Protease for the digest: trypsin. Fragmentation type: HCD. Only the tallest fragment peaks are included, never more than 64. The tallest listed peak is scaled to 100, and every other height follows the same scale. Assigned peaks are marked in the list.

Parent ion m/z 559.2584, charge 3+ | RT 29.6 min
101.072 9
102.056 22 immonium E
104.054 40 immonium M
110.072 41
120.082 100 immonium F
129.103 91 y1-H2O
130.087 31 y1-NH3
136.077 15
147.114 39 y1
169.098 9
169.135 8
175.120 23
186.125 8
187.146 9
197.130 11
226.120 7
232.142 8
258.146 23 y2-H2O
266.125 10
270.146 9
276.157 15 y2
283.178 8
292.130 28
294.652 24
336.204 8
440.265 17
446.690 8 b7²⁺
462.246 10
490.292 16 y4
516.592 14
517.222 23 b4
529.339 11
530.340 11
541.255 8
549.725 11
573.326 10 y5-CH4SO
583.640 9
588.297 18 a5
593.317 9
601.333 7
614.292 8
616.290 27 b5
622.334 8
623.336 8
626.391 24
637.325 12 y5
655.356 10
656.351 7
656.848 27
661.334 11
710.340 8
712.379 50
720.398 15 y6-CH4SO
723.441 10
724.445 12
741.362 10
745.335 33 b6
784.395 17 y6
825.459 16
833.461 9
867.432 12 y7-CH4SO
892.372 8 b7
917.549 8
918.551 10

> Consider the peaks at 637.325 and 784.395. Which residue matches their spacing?
That is a gap of 147.070, so it matches phenylalanine (F) (residue mass 147.068).

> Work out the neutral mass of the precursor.
1674.753 Da, where the mass equals 3 times (m/z − 1.00728).

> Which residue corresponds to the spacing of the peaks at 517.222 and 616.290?
The gap comes to 99.068. The residue that fits is valine (V), residue mass 99.068.

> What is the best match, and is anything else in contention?
MDRNVEM[+15.9949]FM[+15.9949]TIEK
Match confidence: near certain, 99%
Another precursor seems to contribute: VVHNTALDPVHQPPPPPATLK, 4+, precursor 557.81. Ions: b3 336.204, y5 529.339, b6 622.334, y6 626.391, y7 723.441, y9 917.549